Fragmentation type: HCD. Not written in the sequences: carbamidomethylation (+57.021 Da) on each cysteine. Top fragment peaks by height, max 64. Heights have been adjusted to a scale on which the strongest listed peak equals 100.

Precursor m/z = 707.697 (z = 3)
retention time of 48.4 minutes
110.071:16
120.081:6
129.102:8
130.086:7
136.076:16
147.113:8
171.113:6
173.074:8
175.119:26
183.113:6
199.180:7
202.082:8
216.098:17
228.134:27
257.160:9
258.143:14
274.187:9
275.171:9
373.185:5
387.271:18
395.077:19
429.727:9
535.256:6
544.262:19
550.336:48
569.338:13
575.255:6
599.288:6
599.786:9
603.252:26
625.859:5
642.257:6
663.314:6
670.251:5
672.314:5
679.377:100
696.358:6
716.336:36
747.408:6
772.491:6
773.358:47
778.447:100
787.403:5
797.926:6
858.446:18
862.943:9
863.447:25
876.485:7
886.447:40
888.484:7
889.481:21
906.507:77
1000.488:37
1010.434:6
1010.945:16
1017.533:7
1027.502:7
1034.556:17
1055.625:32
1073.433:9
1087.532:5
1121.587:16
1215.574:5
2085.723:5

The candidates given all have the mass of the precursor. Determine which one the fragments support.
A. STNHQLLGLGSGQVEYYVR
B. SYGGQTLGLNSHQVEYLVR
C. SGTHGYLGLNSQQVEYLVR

Result: C, SGTHGYLGLNSQQVEYLVR.

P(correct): 99%
Ion assignments: imm(H) (110.07) | imm(Y) (136.08) | internal-LG (171.11) | y1 (175.12) | internal-NS (202.08) | internal-SQ (216.10) | internal-LN (228.13) | y2-NH3 (257.16) | y2 (274.19) | y3 (387.27) | b11-H2O++ (535.26) | b11++ (544.26) | y4 (550.34) | a6 (575.26) | b12-H2O++ (599.29) | b12-NH3++ (599.79) | b6 (603.25) | b13-H2O++ (663.31) | b13++ (672.31) | y5 (679.38) | b7 (716.34) | b8 (773.36) | y6 (778.45) | a9 (858.45) | b9 (886.45) | y7-H2O (888.48) | y7-NH3 (889.48) | y7 (906.51) | b10 (1000.49) | y18++ (1017.53) | y8 (1034.56) | y9 (1121.59) | b12 (1215.57)